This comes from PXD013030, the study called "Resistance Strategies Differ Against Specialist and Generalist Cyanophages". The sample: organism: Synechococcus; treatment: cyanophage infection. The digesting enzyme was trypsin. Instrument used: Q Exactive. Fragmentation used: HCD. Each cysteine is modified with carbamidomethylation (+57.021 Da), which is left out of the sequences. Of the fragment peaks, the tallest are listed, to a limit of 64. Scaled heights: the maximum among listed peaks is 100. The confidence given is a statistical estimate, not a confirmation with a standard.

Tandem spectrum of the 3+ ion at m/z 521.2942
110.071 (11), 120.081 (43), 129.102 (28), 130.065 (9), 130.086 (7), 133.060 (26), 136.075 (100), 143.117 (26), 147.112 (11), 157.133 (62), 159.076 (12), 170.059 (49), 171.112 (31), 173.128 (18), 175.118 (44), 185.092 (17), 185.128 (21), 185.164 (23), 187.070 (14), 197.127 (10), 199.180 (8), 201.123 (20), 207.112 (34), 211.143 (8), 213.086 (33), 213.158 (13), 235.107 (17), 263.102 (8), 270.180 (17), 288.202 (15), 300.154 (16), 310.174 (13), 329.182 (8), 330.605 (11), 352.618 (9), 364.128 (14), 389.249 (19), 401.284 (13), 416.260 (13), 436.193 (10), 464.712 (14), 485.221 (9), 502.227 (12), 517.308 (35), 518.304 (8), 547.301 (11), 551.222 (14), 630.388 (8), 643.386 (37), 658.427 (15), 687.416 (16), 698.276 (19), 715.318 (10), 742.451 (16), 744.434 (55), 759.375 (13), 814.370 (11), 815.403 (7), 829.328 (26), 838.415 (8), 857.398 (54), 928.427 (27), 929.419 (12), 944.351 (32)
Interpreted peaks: imm. Y = 136.075, y7 = 744.434, y1 = 175.118, y4 = 517.308, b2 = 171.112, a2 = 143.117, y3 = 389.249, b3 = 270.180, y6 = 687.416, y2 = 288.202, internal IGAS = 329.182, y5 = 630.388
Ranking:
  VAVIGASGYGGLQTIR	confident, 99%
PTMs: none
Theoretical neutral mass: 1560.8624 Da
Precursor error: -1.0 ppm
Bonds covered: 9 of 15
Order not shown by the fragments: V1-A2, I4-Y9